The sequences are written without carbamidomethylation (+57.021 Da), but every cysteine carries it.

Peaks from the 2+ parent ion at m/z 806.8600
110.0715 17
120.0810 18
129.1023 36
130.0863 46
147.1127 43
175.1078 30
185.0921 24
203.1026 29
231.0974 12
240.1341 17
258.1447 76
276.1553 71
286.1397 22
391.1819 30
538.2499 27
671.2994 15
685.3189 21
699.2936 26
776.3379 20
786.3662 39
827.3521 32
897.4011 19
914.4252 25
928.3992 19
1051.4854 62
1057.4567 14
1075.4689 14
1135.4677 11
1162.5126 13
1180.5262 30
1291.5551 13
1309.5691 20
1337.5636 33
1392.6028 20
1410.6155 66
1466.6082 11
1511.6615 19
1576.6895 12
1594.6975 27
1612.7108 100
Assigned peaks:
| m/z | ion |
|---|---|
| 110.0715 | Imm-H |
| 120.0810 | Imm-F |
| 129.1023 | y1-H2O |
| 130.0863 | y1-NH3 |
| 147.1127 | y1 |
| 175.1078 | a2 |
| 185.0921 | b2-H2O |
| 203.1026 | b2 |
| 231.0974 | TE internal |
| 258.1447 | y2-H2O |
| 276.1553 | y2 |
| 286.1397 | b3-H2O |
| 391.1819 | y3 |
| 538.2499 | y4 |
| 671.2994 | a6 |
| 685.3189 | y5 |
| 699.2936 | b6 |
| 786.3662 | y6 |
| 827.3521 | b7 |
| 897.4011 | y7-NH3 |
| 914.4252 | y7 |
| 928.3992 | b8 |
| 1051.4854 | y8 |
| 1057.4567 | b9-H2O |
| 1075.4689 | b9 |
| 1162.5126 | y9-H2O |
| 1180.5262 | y9 |
| 1291.5551 | y10-H2O |
| 1309.5691 | y10 |
| 1337.5636 | b11 |
| 1392.6028 | y11-H2O |
| 1410.6155 | y11 |
| 1466.6082 | b12 |
| 1511.6615 | y12 |
| 1612.7108 | parent |
ID: TTTEEHQTFFDEK, probability 0.99
Modified residues: none; Formula: C70H101N17O27; Theoretical neutral mass: 1611.7053 Da; Error: +0.1 ppm; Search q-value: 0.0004; Observed mass: 1611.705 Da

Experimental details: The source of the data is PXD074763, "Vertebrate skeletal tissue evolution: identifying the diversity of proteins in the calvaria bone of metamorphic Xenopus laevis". Taxon: Xenopus laevis. Protein digestion was performed with trypsin. Tandem mass spectra were obtained on Q Exactive HF-X. Multiply charged fragments may be listed at their singly charged m/z, since the data were charge-deconvoluted.